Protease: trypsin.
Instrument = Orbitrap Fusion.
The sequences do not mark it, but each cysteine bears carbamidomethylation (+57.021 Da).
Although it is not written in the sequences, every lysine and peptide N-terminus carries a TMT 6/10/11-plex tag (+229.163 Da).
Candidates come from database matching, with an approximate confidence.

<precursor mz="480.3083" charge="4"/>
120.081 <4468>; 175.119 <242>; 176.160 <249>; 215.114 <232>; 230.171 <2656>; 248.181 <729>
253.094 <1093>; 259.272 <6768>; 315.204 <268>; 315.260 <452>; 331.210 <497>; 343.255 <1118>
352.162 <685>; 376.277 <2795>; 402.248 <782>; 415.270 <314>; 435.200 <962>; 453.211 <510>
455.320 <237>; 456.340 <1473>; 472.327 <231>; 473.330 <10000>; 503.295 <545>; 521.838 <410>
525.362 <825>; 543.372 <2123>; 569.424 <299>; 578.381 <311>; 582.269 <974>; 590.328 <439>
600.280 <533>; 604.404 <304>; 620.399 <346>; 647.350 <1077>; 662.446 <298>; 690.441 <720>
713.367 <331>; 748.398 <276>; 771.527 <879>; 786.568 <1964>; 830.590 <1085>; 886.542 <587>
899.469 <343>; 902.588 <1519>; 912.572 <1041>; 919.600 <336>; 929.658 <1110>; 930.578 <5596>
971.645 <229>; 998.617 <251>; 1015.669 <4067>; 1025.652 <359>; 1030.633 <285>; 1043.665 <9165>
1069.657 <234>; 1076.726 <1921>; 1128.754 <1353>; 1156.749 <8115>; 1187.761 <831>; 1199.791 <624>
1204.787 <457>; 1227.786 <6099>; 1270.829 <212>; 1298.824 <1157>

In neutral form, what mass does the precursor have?
Applying (m/z − 1.00728) × 4 yields 1917.204 Da.

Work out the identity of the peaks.
473.33 y2 | 1043.67 b6 | 1156.75 b7 | 1227.79 b8 | 930.58 b5 | 120.08 immonium F | 1015.67 a6 | 376.28 y1 | 230.17 whole tag | 902.59 a5 | 1128.75 a7 | 1298.82 b9 | 912.57 b5-H2O | 1199.79 a8 | 1025.65 b6-H2O | 620.40 y3 | 415.27 b4(2+) | 455.32 y2-H2O | 1270.83 a9

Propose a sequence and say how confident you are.
GKQGTILAAFPK
Assignment confidence: 99%
Further peaks fit a co-eluting peptide: LISFTGSTAVGR, charge 3, m/z 479.95; its peaks: 175.12 y1 | 331.21 y3 | 402.25 y4 | 456.34 b2 | 503.30 y5 | 543.37 b3 | 590.33 y6 | 647.35 y7 | 690.44 b4 | 748.40 y8